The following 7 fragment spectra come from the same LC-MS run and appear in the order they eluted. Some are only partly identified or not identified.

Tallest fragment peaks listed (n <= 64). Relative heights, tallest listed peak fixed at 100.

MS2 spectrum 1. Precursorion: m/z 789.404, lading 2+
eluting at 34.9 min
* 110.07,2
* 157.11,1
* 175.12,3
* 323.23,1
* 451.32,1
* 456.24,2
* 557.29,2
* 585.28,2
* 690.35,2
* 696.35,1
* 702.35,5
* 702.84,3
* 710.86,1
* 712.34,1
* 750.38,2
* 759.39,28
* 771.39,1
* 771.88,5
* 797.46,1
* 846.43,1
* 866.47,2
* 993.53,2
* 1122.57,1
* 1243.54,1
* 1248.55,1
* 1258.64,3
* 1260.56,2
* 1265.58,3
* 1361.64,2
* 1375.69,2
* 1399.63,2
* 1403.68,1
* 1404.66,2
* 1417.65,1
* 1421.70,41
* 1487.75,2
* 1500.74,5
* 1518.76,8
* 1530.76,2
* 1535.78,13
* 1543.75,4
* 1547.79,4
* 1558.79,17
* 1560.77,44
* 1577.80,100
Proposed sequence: (+304.21)-EEFRPSAPYR and a sodium ion in place of a proton (+21.982 Da), position not fixed by the fragments, toss-up, 40%
Ions assigned:
  1577.80 precursor
  702.35 b9 2+
  175.12 y1
  585.28 b2
  690.35 y6
  1375.69 a9
  456.24 b1
  557.29 a2
  993.53 y8
  157.11 y1-H2O
  1403.68 b9
  1122.57 y9

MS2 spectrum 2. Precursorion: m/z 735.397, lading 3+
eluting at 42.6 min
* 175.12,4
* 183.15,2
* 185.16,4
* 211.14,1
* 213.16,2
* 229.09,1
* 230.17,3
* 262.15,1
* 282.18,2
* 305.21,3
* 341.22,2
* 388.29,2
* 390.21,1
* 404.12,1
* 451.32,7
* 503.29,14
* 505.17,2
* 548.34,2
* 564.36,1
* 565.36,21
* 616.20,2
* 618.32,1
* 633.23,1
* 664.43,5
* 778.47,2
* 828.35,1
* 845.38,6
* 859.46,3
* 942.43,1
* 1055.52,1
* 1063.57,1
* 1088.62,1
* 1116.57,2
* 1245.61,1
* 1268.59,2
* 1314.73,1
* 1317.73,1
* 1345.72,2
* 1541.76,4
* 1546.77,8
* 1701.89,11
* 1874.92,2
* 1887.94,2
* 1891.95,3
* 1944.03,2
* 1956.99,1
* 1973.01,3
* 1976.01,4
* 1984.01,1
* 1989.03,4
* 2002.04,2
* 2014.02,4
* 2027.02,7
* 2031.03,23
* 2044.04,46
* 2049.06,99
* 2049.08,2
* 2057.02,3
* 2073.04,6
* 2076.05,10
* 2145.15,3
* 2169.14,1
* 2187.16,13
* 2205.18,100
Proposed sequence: (+304.21)-AK(+304.21)EEQELQDIQSR + a sodium ion in place of a proton (+21.982 Da) (site open), toss-up, 40%
Ions assigned:
  503.29 y4
  1701.89 b9
  175.12 y1
  859.46 y7
  305.21 whole tag
  1116.57 y9
  1345.72 b6
  1088.62 b4
  390.21 y3
  618.32 y5
  262.15 y2
  1317.73 a6
  1245.61 y10

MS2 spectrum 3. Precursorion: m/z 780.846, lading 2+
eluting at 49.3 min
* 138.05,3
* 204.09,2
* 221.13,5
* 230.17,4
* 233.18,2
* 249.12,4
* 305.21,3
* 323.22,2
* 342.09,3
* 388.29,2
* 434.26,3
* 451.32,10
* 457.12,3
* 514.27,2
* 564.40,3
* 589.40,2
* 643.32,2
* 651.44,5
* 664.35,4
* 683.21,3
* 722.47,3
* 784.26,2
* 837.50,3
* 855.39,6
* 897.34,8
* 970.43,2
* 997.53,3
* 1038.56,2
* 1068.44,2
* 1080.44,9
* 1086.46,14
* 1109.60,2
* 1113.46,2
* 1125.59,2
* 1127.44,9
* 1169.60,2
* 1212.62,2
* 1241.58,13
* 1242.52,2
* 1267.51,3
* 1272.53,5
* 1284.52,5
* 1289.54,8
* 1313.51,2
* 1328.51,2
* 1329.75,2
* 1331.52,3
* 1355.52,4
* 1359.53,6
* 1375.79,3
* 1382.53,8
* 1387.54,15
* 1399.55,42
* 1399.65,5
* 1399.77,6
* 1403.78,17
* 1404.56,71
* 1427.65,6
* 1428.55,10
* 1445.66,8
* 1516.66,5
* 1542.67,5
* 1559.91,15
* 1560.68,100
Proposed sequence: (+304.21)-ETEITPEDGED with a sodium ion in place of a proton (+21.982 Da); the site is not settled, toss-up, 40%
Ions assigned:
  1560.68 precursor
  1127.44 y10
  897.34 y8
  1427.65 b10
  1399.65 a10
  664.35 b3
  683.21 y6
  457.12 y4
  305.21 whole tag
  342.09 y3
  434.26 b1
  784.26 y7

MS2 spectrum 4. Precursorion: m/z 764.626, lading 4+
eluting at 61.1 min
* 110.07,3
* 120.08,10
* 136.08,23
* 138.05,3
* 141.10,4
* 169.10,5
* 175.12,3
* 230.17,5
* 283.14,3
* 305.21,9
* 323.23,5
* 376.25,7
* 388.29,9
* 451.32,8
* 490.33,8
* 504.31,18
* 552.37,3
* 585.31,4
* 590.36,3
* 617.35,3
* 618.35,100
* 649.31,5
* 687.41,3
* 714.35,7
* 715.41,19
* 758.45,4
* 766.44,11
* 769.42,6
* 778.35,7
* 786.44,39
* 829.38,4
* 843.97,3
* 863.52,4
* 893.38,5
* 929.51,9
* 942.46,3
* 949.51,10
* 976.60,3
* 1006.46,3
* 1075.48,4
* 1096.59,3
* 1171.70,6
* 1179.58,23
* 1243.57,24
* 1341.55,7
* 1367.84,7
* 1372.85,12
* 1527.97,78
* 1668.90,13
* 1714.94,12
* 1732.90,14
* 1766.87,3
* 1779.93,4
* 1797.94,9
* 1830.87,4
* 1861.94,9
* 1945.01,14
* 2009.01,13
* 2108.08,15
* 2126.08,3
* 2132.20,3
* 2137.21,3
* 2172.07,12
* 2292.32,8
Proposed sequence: (+304.21)-AQNPAYFEGK(+304.21)PAS(+79.97)LDEGAM(+15.99)AGAR, near certain, 98%
Ions assigned:
  618.35 b3
  786.44 b5
  1243.57 y13-H3PO4
  136.08 Y immonium
  715.41 b4
  504.31 b2
  1732.90 y15-H3PO4
  2009.01 y17-H3PO4
  2172.07 y18-H3PO4
  1714.94 b10
  766.44 internal-FEGK(+304.21)
  120.08 F immonium
  949.51 b6
  305.21 whole tag
  1861.94 y16-H3PO4
  490.33 internal-GK(+304.21)
  376.25 b1
  778.35 y8
  714.35 y8-CH4SO
  1341.55 y13
  769.42 b5-NH3
  893.38 y9
  649.31 y7
  169.10 internal-PA
  829.38 y9-CH4SO
  585.31 y7-CH4SO
  141.10 internal-PA-CO
  758.45 a5
  1830.87 y15
  1075.48 y11-H3PO4
  590.36 a3
  175.12 y1
  942.46 y10-CH4SO
  687.41 a4
  1006.46 y10
  1766.87 y15-CH4SO

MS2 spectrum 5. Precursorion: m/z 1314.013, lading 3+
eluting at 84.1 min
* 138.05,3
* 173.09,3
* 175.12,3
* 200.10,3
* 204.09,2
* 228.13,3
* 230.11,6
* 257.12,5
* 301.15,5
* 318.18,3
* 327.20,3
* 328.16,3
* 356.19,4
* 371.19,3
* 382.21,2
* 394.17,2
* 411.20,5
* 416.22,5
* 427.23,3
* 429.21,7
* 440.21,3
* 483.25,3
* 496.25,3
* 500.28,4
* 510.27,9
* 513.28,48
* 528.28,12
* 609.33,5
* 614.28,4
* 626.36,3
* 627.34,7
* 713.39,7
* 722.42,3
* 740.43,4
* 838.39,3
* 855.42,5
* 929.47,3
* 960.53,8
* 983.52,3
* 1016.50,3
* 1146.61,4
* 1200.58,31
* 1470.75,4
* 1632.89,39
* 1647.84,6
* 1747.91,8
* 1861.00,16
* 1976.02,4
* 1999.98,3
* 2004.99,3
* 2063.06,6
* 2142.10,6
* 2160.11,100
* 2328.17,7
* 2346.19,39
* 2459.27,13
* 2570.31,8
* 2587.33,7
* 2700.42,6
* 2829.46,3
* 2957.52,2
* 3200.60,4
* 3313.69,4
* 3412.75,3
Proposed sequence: TAGAQVVLNEQELQLWPSDLDK(+304.21)PSSSESLPPGSR, near certain, 99%
Ions assigned:
  2160.11 y18
  513.28 y5
  1632.89 y13
  2346.19 y19
  1200.58 y12
  1861.00 y15
  2459.27 y20
  528.28 b6
  510.27 b6-H2O
  960.53 internal-PSDLDK(+304.21)
  2570.31 y21-NH3
  1747.91 y14
  429.21 b5
  713.39 y7
  627.34 b7
  2587.33 y21
  2328.17 y19-H2O
  2142.10 y18-H2O
  2700.42 y22
  230.11 b3
  2063.06 y17
  411.20 b5-H2O
  416.22 y4
  301.15 b4
  257.12 internal-GAQ
  609.33 b7-H2O
  3200.60 y26
  1976.02 y16
  356.19 internal-GAQV
  3313.69 y27
  1470.75 y24-NH3 2+
  740.43 b8
  500.28 a6
  328.16 internal-AGAQ
  496.25 y5-NH3
  1016.50 y10
  2829.46 y23
  929.47 y9
  983.52 b10
  175.12 y1
  200.10 y4-NH3 2+
  327.20 internal-QVV
  626.36 y6
  722.42 b8-H2O
  228.13 internal-QV
  3412.75 y28
  371.19 internal-QEL
  173.09 b2
  2957.52 y24

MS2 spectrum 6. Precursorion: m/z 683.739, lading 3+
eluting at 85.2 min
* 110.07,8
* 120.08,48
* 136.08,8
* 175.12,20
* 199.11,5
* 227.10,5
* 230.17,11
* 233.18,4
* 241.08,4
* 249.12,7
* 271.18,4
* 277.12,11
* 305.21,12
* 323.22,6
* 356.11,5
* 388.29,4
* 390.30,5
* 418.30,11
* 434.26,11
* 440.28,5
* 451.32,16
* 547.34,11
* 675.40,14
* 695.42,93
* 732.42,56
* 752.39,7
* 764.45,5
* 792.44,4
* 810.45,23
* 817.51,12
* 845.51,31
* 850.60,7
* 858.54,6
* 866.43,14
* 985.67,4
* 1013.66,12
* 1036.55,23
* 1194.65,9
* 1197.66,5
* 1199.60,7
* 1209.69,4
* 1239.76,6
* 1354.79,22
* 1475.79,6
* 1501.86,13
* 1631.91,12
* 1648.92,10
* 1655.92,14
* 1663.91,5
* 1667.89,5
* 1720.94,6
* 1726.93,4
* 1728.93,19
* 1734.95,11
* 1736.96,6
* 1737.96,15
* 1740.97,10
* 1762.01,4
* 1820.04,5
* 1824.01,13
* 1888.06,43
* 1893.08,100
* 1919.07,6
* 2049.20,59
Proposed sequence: (+304.21)-IK(+304.21)YPEN(+0.98)FFLLR, near certain, 99%
Ions assigned:
  695.42 y5
  2049.20 precursor
  120.08 F immonium
  810.45 y6
  1036.55 y8
  1354.79 b6
  175.12 y1
  1501.86 b7
  305.21 whole tag
  1631.91 y10
  1013.66 b3
  418.30 b1
  1648.92 b8
  136.08 Y immonium
  850.60 b2
  1239.76 b5
  390.30 a1
  985.67 a3
  1762.01 b9
  271.18 y2-NH3

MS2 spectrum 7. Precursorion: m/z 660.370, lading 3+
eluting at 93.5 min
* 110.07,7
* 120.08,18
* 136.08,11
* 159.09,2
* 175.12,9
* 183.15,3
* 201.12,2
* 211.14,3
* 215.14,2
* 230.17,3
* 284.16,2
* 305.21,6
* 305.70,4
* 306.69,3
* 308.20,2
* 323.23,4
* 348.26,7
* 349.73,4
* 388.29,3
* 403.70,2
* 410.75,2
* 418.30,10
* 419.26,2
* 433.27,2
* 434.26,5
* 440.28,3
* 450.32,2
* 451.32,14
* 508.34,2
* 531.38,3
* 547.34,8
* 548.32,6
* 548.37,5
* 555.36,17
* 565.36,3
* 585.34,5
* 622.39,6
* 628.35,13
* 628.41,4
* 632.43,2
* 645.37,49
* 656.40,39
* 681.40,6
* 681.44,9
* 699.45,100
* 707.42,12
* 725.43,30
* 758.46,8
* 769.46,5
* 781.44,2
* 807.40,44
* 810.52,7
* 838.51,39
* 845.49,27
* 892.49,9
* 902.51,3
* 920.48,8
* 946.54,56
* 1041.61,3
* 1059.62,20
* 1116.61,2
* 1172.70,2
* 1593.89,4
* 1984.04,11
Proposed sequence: (+304.21)-LHTC(+47.98)LLTSLPPLYR, very likely, 90%
Ions assigned:
  946.54 y8
  645.37 y5
  807.40 b4
  656.40 b3
  845.49 y7
  1059.62 y9
  555.36 b2
  628.35 y5-NH3
  136.08 Y immonium
  418.30 b1
  175.12 y1
  892.49 a5
  920.48 b5
  758.46 y6
  110.07 H immonium
  548.32 y4
  305.21 whole tag
  628.41 a3
  1041.61 y9-H2O
  183.15 internal-LP-CO
  211.14 internal-LP
  1116.61 b7-H2O
  201.12 internal-SL
  1172.70 y10
  308.20 internal-LPP
  215.14 internal-LT

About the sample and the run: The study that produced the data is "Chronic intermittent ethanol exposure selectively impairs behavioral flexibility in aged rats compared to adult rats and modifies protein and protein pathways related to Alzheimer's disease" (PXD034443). The sample analysed here came from Rattus norvegicus. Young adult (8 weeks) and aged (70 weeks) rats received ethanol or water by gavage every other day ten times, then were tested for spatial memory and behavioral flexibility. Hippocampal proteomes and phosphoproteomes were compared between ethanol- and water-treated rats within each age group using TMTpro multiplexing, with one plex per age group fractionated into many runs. The protease here was trypsin. The spectra were recorded on Q Exactive HF.